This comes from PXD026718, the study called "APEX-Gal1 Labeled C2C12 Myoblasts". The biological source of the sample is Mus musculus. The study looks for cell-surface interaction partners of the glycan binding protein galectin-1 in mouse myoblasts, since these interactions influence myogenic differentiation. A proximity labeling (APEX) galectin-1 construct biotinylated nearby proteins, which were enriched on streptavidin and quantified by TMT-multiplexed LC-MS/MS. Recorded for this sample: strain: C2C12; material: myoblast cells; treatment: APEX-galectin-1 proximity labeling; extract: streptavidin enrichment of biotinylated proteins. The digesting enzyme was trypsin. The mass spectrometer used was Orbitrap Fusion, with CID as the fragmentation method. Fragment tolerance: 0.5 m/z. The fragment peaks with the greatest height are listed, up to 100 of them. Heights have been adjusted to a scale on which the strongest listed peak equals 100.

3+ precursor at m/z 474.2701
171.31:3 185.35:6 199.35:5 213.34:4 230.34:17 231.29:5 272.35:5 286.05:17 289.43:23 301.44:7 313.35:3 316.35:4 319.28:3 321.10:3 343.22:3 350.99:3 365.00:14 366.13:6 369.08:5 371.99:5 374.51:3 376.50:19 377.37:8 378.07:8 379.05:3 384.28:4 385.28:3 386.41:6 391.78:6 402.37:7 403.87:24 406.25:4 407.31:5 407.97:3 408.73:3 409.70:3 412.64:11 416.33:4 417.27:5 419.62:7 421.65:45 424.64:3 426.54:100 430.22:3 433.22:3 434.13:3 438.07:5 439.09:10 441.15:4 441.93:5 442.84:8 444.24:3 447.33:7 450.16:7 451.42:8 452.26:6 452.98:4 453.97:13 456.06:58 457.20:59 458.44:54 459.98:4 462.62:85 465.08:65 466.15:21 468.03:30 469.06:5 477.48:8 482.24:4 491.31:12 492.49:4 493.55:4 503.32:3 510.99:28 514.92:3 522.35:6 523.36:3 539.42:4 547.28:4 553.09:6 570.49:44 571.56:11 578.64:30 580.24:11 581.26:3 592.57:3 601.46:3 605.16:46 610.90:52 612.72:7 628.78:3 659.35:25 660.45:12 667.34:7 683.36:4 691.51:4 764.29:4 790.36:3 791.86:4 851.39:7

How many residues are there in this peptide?
Residues: 12.

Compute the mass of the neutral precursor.
Take the m/z, subtract 1.00728, multiply what remains by 3, and you get 1419.788 Da.

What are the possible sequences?
LVK[+229.1629]PSSSSSGSR
Assignment confidence: probable, 85%
Also possible: none

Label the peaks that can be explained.
426.54 y9²⁺; 465.08 b7²⁺; 456.06 b7-H2O²⁺; 605.16 y10²⁺; 421.65 b6²⁺; 570.49 b3; 403.87 y10³⁺; 286.05 b3²⁺; 571.56 b3+i; 580.24 y6; 851.39 y9; 406.25 y4; 581.26 y6+i

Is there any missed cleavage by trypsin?
No missed cleavages.

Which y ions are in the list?
y4, y6, y9 and y10.

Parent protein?
CXADR-like membrane protein (Clmp, Q8R373), residues 283 to 294.

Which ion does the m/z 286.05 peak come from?
The ion at m/z 286.05 is b3²⁺, corresponding to the first 3 residues (LVK), charge 2+.